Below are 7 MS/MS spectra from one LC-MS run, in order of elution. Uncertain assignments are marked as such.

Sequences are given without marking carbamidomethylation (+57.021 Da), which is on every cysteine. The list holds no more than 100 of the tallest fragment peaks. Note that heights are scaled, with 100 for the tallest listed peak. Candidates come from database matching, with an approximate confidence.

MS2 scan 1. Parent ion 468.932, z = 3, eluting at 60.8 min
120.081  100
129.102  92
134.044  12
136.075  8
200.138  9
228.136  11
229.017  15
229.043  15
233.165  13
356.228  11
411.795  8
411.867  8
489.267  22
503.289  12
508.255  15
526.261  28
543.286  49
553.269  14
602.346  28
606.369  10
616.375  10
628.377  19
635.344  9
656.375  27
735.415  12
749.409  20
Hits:
1. KSGVGNIFIKNLD, 90%
Matched peaks: 120.081: imm. F, 134.044: y1+, 356.228: int. IKN, 489.267: y4+, 526.261: b6-NH3+, 543.286: b6+, 602.346: y5+, 628.377: a7+, 656.375: b7+, 749.409: y6+

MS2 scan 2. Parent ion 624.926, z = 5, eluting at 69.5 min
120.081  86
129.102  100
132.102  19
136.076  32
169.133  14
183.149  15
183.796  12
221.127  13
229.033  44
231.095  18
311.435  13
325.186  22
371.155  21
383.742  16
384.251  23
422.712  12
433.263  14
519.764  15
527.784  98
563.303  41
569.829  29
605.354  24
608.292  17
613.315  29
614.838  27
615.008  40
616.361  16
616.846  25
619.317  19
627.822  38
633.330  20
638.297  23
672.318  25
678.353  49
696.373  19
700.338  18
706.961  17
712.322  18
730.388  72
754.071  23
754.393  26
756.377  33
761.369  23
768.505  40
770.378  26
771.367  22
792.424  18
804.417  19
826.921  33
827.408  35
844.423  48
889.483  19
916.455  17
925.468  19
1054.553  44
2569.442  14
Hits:
1. KDQLQTFSEEHPVLLTEAPLNPSKNRE, 90%
Matched peaks: 120.081: imm. F, 231.095: int. TE, 325.186: int. PLN, 422.712: y7++, 527.784: y9++, 563.303: y10++, 619.317: y11-NH3++, 627.822: y11++, 633.330: y5+, 672.318: b11++, 678.353: y12++, 696.373: b6-H2O+, 712.322: b12-NH3++, 730.388: y6+, 754.071: y20+++, 761.369: b13-H2O++, 770.378: b13++, 826.921: b14++, 827.408: y7-NH3+, 844.423: y7+, 889.483: y16++, 925.468: b16-NH3++, 1054.553: y9+

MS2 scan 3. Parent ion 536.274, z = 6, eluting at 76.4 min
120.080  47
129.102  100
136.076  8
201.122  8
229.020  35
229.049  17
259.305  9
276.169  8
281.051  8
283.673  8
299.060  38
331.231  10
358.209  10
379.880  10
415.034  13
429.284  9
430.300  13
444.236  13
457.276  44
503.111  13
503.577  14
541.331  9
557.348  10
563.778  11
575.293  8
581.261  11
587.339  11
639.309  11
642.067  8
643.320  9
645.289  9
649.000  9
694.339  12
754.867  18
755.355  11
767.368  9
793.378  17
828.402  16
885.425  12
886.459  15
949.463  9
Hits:
1. KLATDKNDPHLCDFIETHYLNEQVKAI, 60%
Matched peaks: 120.080: imm. F, 136.076: imm. Y, 331.231: y3+, 430.300: y4+, 503.577: b13+++, 541.331: y5-NH3+, 754.867: b13++, 828.402: b14++, 886.459: b8+, 949.463: b16++

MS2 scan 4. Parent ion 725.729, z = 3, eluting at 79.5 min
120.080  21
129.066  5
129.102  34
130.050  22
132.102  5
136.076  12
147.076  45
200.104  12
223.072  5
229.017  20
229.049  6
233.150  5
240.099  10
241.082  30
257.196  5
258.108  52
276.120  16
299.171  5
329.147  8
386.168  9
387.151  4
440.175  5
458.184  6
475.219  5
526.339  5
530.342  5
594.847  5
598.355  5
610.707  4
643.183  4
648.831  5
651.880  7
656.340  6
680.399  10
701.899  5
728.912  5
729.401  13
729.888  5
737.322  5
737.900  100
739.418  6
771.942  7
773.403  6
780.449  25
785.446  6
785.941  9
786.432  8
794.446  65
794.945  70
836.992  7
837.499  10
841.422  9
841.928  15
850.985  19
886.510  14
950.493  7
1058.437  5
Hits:
1. KGLGAVILVHAENGDLIAQEQ, 99%
Matched peaks: 129.066: y1-H2O+, 130.050: y1-NH3+, 147.076: y1+, 200.104: int. AQ, 258.108: y2-H2O+, 276.120: y2+, 299.171: int. GLGA, 329.147: int. AQE, 386.168: y3-H2O+, 387.151: y3-NH3+, 458.184: y4-NH3+, 475.219: y4+, 526.339: b6+, 530.342: b11++, 594.847: b12++, 651.880: b13++, 680.399: b14++, 728.912: b15-H2O++, 729.401: b15-NH3++, 737.900: b15++, 785.446: b16-H2O++, 785.941: b16-NH3++, 794.446: b16++, 794.945: b16++ M+1, 850.985: b17++, 886.510: b18++

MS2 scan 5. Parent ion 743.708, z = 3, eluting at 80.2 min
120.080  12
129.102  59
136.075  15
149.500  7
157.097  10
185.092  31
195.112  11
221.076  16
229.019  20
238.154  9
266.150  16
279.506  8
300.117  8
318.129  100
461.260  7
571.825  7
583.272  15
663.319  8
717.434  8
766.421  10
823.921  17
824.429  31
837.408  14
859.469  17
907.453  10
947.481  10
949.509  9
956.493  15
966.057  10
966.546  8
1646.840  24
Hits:
1. KVWFRIPNQFQSDPPAPSD, 60%
Matched peaks: 120.080: imm. F, 157.097: int. PS-CO, 185.092: int. PS, 195.112: int. PP, 221.076: y2+, 266.150: int. PPA, 300.117: y3-H2O+, 318.129: y3+, 583.272: y6+, 823.921: b13++, 824.429: b13++ M+1, 947.481: b16-H2O++, 956.493: b16++, 1646.840: b13+

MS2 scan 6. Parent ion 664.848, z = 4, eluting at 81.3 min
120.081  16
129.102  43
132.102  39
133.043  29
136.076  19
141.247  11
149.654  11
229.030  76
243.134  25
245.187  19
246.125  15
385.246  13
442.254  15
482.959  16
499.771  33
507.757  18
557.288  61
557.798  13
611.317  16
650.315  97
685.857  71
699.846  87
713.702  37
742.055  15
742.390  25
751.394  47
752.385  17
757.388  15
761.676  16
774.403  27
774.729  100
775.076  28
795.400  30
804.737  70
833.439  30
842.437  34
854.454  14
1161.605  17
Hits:
1. KRVRLDDDDEGVPSSALREICLL, 90%
Matched peaks: 132.102: y1+, 133.043: imm. C(cam), 243.134: int. EI, 245.187: y2+, 442.254: b7++, 499.771: b8++, 557.288: b9++, 650.315: b11++, 699.846: b12++, 713.702: b19+++, 751.394: b20+++, 804.737: b21+++, 842.437: b22+++

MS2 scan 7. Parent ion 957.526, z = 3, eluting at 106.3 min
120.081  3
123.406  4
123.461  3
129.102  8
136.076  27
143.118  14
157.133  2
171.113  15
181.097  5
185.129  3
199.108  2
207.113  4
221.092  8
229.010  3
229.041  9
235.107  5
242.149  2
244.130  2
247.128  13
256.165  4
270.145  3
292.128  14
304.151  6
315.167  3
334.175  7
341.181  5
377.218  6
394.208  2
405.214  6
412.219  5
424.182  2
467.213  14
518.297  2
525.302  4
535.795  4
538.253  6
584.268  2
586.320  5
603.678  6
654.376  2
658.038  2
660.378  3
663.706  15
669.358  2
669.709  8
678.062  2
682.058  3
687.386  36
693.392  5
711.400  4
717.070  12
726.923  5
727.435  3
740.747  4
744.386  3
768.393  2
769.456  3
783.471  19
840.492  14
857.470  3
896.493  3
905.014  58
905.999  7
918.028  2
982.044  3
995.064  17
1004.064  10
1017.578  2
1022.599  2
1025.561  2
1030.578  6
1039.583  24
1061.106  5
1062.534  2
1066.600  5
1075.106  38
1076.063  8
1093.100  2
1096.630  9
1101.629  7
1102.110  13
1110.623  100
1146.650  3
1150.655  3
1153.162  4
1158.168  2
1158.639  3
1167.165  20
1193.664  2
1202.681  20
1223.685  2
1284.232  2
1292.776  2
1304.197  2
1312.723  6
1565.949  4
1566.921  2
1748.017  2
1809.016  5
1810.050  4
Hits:
1. KDAGTITGLNVLRIINEPTAAAIAYGLD, 99%
Matched peaks: 136.076: imm. Y, 143.118: int. GL-CO, 157.133: int. AI-CO, 171.113: int. GL, 181.097: int. PT-H2O, 185.129: int. AI, 199.108: int. PT, 207.113: int. AY-CO, 221.092: int. YG, 235.107: int. AY, 244.130: b2+, 247.128: y2+, 256.165: int. AAI, 270.145: int. PTA, 292.128: int. AYG, 304.151: y3+, 315.167: b3+, 334.175: int. YGL, 341.181: int. PTAA, 405.214: int. IAYG, 412.219: int. PTAAA, 467.213: y4+, 525.302: int. PTAAAI, 535.795: b11++, 538.253: y5+, 586.320: b6+, 669.358: b7-H2O+, 726.923: b14++, 744.386: b8+, 783.471: b15++, 840.492: b16++, 857.470: b9+, 896.493: b17-NH3++, 905.014: b17++, 995.064: b19-H2O++, 1004.064: b19++, 1030.578: b20-H2O++, 1039.583: b20++, 1062.534: y11+, 1066.600: b21-NH3++, 1075.106: b21++, 1101.629: b22-H2O++, 1102.110: b22-NH3++, 1110.623: b22++, 1158.168: b23-H2O++, 1158.639: b23-NH3++, 1167.165: b23++, 1193.664: b24-H2O++, 1202.681: b24++, 1304.197: b26-NH3++, 1312.723: b26++, 1565.949: b15+, 1809.016: b17+

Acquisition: Sample source (organism): Homo sapiens. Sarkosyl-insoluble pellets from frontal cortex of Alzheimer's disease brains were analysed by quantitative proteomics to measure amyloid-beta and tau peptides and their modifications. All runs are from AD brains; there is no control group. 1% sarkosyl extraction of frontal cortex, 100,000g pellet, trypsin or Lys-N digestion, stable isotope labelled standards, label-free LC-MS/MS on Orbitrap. Recorded for this sample: material: frontal cortex; clinical group: Alzheimer's disease. The protease used was Lys-N. Instrument = Orbitrap Eclipse; fragmentation = HCD.